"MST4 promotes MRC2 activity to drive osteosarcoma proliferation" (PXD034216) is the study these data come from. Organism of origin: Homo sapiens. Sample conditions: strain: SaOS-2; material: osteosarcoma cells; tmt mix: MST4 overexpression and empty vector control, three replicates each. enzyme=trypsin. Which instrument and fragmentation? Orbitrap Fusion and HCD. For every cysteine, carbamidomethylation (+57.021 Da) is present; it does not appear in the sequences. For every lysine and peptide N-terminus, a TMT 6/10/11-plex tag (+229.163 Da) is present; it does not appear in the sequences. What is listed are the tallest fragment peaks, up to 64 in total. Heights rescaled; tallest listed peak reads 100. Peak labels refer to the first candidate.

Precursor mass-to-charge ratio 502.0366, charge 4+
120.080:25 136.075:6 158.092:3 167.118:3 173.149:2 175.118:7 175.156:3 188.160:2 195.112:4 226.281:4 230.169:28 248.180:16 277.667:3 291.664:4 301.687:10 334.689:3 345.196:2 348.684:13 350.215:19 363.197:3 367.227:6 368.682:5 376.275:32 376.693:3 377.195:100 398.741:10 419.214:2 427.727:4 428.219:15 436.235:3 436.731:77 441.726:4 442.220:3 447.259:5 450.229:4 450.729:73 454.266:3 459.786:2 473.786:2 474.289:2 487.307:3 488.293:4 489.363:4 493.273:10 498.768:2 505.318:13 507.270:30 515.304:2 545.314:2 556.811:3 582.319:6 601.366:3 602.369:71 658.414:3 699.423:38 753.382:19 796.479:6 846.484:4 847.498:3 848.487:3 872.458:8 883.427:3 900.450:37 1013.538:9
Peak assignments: 376.275 y1, 505.318 y2, 602.369 y3, 301.687 y3^2, 699.423 y4, 350.215 y4^2, 796.479 y5, 398.741 y5^2, 367.227 b1, 582.319 b3, 291.664 b3^2, 348.684 b4^2, 753.382 b5, 377.195 b5^2, 900.450 b6, 450.729 b6^2, 1013.538 b7, 507.270 b7^2, 487.307 y2-18, 488.293 y2-17, 368.682 b5-17^2, 883.427 b6-17, 441.726 b6-18^2, 442.220 b6-17^2, 872.458 a6, 167.118 internal PP-28, 195.112 internal PP, 120.080 immonium F, 230.169 whole tag
Best hit: HSQNGFIVPPPPEK
Est. probability: 99%
Lower-ranked matches: none in contention
Elemental formula: C87[13C]8H147N21[15N]2O24
Theoretical neutral mass: 2004.1198 Da
Precursor mass error: -1.3 ppm
Bond coverage: 11 of 13
Source protein: Sorting nexin-1 (SNX1, Q13596)
Location: 201-214
Residues whose order the peaks leave open: S2-Q3, V8-P9